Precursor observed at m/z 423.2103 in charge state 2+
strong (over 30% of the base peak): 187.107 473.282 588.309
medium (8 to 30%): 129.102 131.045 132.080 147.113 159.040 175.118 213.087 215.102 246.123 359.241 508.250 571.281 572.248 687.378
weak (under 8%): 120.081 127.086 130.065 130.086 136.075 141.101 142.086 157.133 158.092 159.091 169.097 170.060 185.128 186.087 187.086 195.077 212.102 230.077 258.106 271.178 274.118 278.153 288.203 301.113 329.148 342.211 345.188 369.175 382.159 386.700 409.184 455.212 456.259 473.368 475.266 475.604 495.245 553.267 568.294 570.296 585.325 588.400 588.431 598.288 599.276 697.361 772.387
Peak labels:
a(1) 131.045
internal AL-CO 157.133
y(1)-NH3 158.092
b(1) 159.040
y(1) 175.118
internal AL 185.128
internal NA 186.087
internal VD-CO 187.107
internal VD 215.102
internal DN 230.077
b(2) 258.106
y(2)-NH3 271.178
y(2) 288.203
internal DNA 301.113
internal VDN 329.148
y(3)-NH3 342.211
y(3) 359.241
y(4)-NH3 456.259
y(4) 473.282
y(5)-H2O 570.296
y(5)-NH3 571.281
y(5) 588.309
y(6) 687.378
Matches:
1. (carb)-DVDNALR [very likely]
Elemental formula: C33H56N12O14
Calculated monoisotopic mass: 844.4039 Da
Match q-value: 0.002
Protein: Talin-1 (TLN1, Q9Y490)
Organism: Homo sapiens
Precursor neutral mass: 844.406 Da
Stretches of unproven order: none

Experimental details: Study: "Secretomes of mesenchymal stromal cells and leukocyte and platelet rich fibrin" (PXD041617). Source organism: Homo sapiens. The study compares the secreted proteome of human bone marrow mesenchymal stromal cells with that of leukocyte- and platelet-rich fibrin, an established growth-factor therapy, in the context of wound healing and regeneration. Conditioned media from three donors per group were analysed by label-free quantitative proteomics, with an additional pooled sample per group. The sample: material: L-PRF conditioned medium; extract: conditioned medium, 3 kDa ultrafiltration. Protease: trypsin. Tandem mass spectra were obtained on LTQ Orbitrap Elite by means of HCD fragmentation.